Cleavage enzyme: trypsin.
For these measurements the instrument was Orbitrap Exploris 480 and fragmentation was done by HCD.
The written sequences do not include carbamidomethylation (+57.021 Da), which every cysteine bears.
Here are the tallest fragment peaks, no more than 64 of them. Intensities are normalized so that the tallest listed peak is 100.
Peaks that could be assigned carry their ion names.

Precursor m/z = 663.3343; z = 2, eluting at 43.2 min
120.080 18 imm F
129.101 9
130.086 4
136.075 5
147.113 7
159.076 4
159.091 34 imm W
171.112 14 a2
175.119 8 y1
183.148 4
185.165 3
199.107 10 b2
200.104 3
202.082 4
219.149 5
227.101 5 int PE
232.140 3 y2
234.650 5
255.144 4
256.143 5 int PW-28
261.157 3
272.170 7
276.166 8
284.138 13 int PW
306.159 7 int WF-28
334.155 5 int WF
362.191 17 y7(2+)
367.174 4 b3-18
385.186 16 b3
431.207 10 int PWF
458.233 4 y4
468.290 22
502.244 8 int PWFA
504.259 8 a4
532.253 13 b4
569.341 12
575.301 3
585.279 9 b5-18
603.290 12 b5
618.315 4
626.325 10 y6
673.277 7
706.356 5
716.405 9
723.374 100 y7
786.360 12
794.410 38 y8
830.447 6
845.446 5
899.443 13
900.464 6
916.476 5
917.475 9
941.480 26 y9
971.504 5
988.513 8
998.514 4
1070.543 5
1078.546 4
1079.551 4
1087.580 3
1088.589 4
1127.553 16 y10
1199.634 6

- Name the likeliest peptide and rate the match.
  TPWFAPPAPEGR
Reliability: 0.99
Also possible: none in contention

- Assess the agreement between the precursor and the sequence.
  The expected m/z is 663.3355, making the error -1.8 ppm.

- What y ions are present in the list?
  y1, y2, y4, y6, y7, y8, y9 and y10.

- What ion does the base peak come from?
  The annotation at m/z 723.374 is y7, which stands for the last 7 residues (PPAPEGR), charge 1+.